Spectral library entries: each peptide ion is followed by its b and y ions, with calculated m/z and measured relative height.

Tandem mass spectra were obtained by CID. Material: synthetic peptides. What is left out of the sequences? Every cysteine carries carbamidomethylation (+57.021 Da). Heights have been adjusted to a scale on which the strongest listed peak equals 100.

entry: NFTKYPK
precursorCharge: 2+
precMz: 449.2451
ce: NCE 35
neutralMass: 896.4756
mass_to_charge: [147.113, 244.166, 246.134, 262.119, 268.166, 318.689, 363.166, 376.192, 392.224, 407.229, 491.261, 535.324, 636.372, 654.325, 751.377, 783.440]
rel_int: [19.0, 20.0, 4.0, 23.0, 4.0, 4.0, 9.0, 7.0, 27.0, 37.0, 1.0, 19.0, 100.0, 10.0, 9.0, 5.0]
assignment: ["y1", "y2", "b4^2", "b2", "y4^2", "y5^2", "b3", "b6^2", "y6^2", "y3", "b4", "y4", "y5", "b5", "b6", "y6"]

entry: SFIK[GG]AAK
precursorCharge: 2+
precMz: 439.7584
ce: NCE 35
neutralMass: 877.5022
mass_to_charge: [147.113, 218.150, 235.108, 289.187, 322.708, 348.192, 366.706, 396.242, 531.325, 590.330, 644.409, 661.367, 732.404]
rel_int: [7.0, 9.0, 43.0, 18.0, 24.0, 10.0, 1.0, 9.0, 61.0, 9.0, 100.0, 10.0, 18.0]
assignment: ["y1", "y2", "b2", "y3", "y5^2", "b3", "b6^2", "y6^2", "y4", "b4", "y5", "b5", "b6"]

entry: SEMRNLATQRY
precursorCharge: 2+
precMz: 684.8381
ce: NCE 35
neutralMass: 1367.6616
mass_to_charge: [217.082, 338.182, 433.230, 466.241, 504.223, 516.251, 567.289, 576.801, 594.301, 618.266, 638.326, 641.322, 731.350, 751.410, 802.388, 865.453, 903.435, 1031.494]
rel_int: [1.0, 1.0, 2.0, 2.0, 10.0, 1.0, 5.0, 100.0, 16.0, 1.0, 7.0, 2.0, 3.0, 4.0, 7.0, 8.0, 3.0, 3.0]
assignment: ["b2", "y2", "y7^2", "y3", "b4", "b9^2", "y4", "y9^2", "b10^2", "b5", "y5", "y10^2", "b6", "y6", "b7", "y7", "b8", "b9"]

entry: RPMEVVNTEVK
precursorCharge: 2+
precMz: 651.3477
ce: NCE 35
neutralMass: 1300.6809
mass_to_charge: [246.181, 254.161, 345.195, 375.224, 385.202, 413.716, 464.239, 476.271, 514.244, 524.771, 528.761, 573.297, 578.295, 590.314, 613.313, 689.383, 712.381, 788.451, 826.424, 927.472, 1048.534, 1056.514, 1145.587, 1155.583]
rel_int: [21.0, 2.0, 1.0, 2.0, 1.0, 2.0, 8.0, 3.0, 10.0, 1.0, 11.0, 4.0, 3.0, 6.0, 7.0, 2.0, 15.0, 5.0, 9.0, 8.0, 3.0, 100.0, 10.0, 40.0]
assignment: ["y2", "b2", "y6^2", "y3", "b3", "b7^2", "b8^2", "y4", "b4", "y9^2", "b9^2", "y10^2", "b10^2", "y5", "b5", "y6", "b6", "y7", "b7", "b8", "y9", "b9", "y10", "b10"]

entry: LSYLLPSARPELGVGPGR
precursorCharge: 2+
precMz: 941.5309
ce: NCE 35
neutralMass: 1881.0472
mass_to_charge: [329.193, 364.187, 386.215, 477.271, 485.283, 542.305, 554.815, 590.355, 598.331, 614.340, 646.857, 655.389, 687.408, 703.399, 748.927, 759.941, 774.440, 784.431, 841.473, 845.477, 854.475, 881.484, 884.989, 1001.578, 1037.585, 1098.631, 1108.622, 1227.673, 1292.707, 1340.757, 1397.779, 1405.791, 1496.847, 1553.869, 1707.943]
rel_int: [6.5, 28.3, 8.7, 15.2, 13.0, 10.9, 8.7, 6.5, 2.2, 6.5, 41.3, 100.0, 2.2, 19.6, 2.2, 15.2, 2.2, 8.7, 23.9, 19.6, 4.3, 89.1, 21.7, 39.1, 2.2, 4.3, 4.3, 89.1, 32.6, 8.7, 8.7, 4.3, 19.6, 15.2, 10.9]
assignment: ["y3", "b3", "y4", "b4", "y5", "y6", "y11^2", "b5", "y12^2", "b11^2", "y13^2", "y7", "b6", "y14^2", "b14^2", "y15^2", "b7", "y8", "y16^2", "b8", "b17^2", "y9", "y17^2", "b9", "y10", "b10", "y11", "b11", "y13", "b12", "b13", "y14", "b14", "b15", "b17"]

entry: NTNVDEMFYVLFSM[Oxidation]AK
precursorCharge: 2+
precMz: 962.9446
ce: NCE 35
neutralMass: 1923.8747
mass_to_charge: [330.141, 365.185, 429.209, 452.217, 487.754, 544.236, 599.286, 626.809, 673.279, 691.330, 712.370, 748.844, 798.378, 804.319, 811.438, 855.399, 905.923, 951.388, 974.502, 1114.451, 1121.570, 1213.519, 1252.610, 1326.604, 1381.653, 1473.672, 1496.680, 1560.704, 1595.748, 1707.739, 1709.791, 1778.776]
rel_int: [5.0, 13.0, 19.0, 43.0, 7.0, 4.0, 79.0, 2.0, 12.0, 2.0, 100.0, 2.0, 7.0, 18.0, 65.0, 13.0, 9.0, 17.0, 74.0, 19.0, 77.0, 36.0, 49.0, 43.0, 33.0, 36.0, 83.0, 15.0, 21.0, 3.0, 11.0, 7.0]
assignment: ["b3", "y3", "b4", "y4", "y8^2", "b5", "y5", "y10^2", "b6", "y11^2", "y6", "y12^2", "y13^2", "b7", "y7", "y14^2", "y15^2", "b8", "y8", "b9", "y9", "b10", "y10", "b11", "y11", "b12", "y12", "b13", "y13", "b14", "y14", "b15"]

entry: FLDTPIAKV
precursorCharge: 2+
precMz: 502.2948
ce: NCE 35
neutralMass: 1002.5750
mass_to_charge: [246.181, 261.160, 317.218, 376.187, 443.755, 477.234, 527.355, 628.403, 687.371, 743.430, 758.408, 856.514, 886.503]
rel_int: [7.0, 31.0, 5.0, 12.0, 10.0, 16.0, 21.0, 14.0, 6.0, 100.0, 12.0, 4.0, 6.0]
assignment: ["y2", "b2", "y3", "b3", "b8^2", "b4", "y5", "y6", "b6", "y7", "b7", "y8", "b8"]